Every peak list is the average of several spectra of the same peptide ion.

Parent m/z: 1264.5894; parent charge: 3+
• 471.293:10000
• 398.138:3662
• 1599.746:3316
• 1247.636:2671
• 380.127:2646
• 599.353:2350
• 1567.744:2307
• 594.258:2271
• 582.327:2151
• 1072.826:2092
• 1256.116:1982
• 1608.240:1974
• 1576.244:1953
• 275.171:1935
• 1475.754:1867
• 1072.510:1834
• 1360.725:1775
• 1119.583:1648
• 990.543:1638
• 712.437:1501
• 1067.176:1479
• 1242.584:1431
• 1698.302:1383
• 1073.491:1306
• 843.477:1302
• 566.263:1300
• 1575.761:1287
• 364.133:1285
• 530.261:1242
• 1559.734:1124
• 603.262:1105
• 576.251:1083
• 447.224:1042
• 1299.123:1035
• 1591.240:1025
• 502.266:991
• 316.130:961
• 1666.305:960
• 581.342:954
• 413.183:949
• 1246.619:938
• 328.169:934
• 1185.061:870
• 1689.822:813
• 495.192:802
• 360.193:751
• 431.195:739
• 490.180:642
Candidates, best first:
1) YSM[Oxidation]PVPMM[Oxidation]NIINGGEHADNNVDIQEFMIQPVGAK (prob. 50%)
2) YSM[Oxidation]PVPM[Oxidation]MNIINGGEHADNNVDIQEFMIQPVGAK (prob. 40%)
Positional isomers that this scan does not fully resolve.
Assigned peaks (best match):
• 471.293:10000 [y5]
• 398.138:3662 [b3]
• 1599.746:3316 [y29++]
• 1247.636:2671 [y11]
• 380.127:2646 [b3-H2O]
• 599.353:2350 [y6]
• 1567.744:2307 [y29-CH4SO++]
• 594.258:2271 [b5]
• 582.327:2151 [y6-NH3]
• 1072.826:2092 [?]
• 1256.116:1982 [?]
• 1608.240:1974 [?]
• 1576.244:1953 [?]
• 275.171:1935 [y3]
• 1475.754:1867 [y13]
• 1072.510:1834 [?]
• 1360.725:1775 [y12]
• 1119.583:1648 [y10]
• 990.543:1638 [y9]
• 712.437:1501 [y7]
• 1067.176:1479 [?]
• 1242.584:1431 [?]
• 1698.302:1383 [?]
• 1073.491:1306 [?]
• 843.477:1302 [y8]
• 566.263:1300 [a5]
• 1575.761:1287 [?]
• 364.133:1285 [?]
• 530.261:1242 [b5-CH4SO]
• 1559.734:1124 [?]
• 603.262:1105 [PMM[Oxidation]NI internal]
• 576.251:1083 [b5-H2O]
• 447.224:1042 [?]
• 1299.123:1035 [?]
• 1591.240:1025 [y29-NH3++]
• 502.266:991 [?]
• 316.130:961 [?]
• 1666.305:960 [?]
• 581.342:954 [?]
• 413.183:949 [?]
• 1246.619:938 [?]
• 328.169:934 [VPM internal]
• 1185.061:870 [y22++]
• 1689.822:813 [?]
• 495.192:802 [b4]
• 360.193:751 [?]
• 431.195:739 [b4-CH4SO]
• 490.180:642 [PMM[Oxidation]N internal]

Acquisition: The material is from Escherichia coli. Fragment ions were generated by HCD.